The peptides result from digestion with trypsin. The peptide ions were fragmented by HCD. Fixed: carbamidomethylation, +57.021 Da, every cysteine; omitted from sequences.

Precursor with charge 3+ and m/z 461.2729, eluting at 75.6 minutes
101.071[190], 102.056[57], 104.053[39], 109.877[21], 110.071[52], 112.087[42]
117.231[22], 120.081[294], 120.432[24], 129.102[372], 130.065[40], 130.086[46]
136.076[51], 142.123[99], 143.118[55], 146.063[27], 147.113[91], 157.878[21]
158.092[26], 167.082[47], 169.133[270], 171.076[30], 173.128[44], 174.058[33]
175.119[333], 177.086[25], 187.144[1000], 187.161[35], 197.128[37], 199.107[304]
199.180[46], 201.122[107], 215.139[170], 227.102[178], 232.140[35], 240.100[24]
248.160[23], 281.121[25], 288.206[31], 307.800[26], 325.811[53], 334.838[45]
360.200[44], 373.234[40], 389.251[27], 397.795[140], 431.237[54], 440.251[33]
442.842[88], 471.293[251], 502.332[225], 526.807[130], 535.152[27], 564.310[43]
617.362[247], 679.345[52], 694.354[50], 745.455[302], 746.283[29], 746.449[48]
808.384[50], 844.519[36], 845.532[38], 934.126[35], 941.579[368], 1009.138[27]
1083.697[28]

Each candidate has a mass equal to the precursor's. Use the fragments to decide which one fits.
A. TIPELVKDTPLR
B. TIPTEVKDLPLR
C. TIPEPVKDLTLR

Answer: C
b and y ions matched to peaks: 5 for A, 3 for B and 11 for C.

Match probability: 0.99
Annotated peaks:
102.056,immonium E
112.087,immonium R-17
158.092,y1-17
175.119,y1
187.144,a2
197.128,b2-18
199.107,int. PE-28
215.139,b2
227.102,int. PE
288.206,y2
373.234,y6^2
389.251,y3
440.251,int. PVKD
471.293,y8^2
502.332,y4
526.807,y9-18^2
617.362,y5
745.455,y6
844.519,y7
941.579,y8